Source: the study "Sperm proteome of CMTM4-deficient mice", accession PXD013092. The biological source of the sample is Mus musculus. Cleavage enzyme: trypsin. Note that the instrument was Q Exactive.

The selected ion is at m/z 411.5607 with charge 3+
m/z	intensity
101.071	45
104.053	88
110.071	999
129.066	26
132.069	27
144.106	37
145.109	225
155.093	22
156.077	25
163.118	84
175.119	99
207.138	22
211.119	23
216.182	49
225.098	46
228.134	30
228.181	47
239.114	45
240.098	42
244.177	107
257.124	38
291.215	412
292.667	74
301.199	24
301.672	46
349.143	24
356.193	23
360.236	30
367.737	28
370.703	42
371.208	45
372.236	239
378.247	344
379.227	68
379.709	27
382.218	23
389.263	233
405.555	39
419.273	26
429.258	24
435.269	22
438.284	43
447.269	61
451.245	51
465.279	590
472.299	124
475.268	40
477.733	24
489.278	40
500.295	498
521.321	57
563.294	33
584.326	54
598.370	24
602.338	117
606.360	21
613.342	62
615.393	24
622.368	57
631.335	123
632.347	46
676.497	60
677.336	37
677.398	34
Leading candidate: [iTRAQ4plex]-VQQMHSSK[iTRAQ4plex]
Estimated confidence: very strong, 99%
Modifications: an iTRAQ 4-plex tag on the N-terminus and an iTRAQ 4-plex tag on K8; Calculated monoisotopic mass: 1231.6587 Da; Error: +1.3 ppm; Share of listed intensity explained: 71%; Cleavages seen: 7 of 7; Protein: UBX domain-containing protein 4 (Ubxn4, Q8VCH8); Residues: 109-116; Species: Mus musculus; Observed mass: 1231.660 Da
Peak identities: imm(Q) at 101.07, imm(M) at 104.05, imm(H) at 110.07, intact tag at 145.11, a1 at 216.18, internal HS at 225.10, b1 at 244.18, internal QQ at 257.12, y1 at 291.22, y4-H2O²⁺ at 292.67, y4²⁺ at 301.67, y2-H2O at 360.24, b2 at 372.24, y2 at 378.25, precursor-H2O³⁺ at 405.56, y3-H2O at 447.27, y3 at 465.28, a3 at 472.30, b3 at 500.30, y4-H2O at 584.33, y4 at 602.34, b4 at 631.34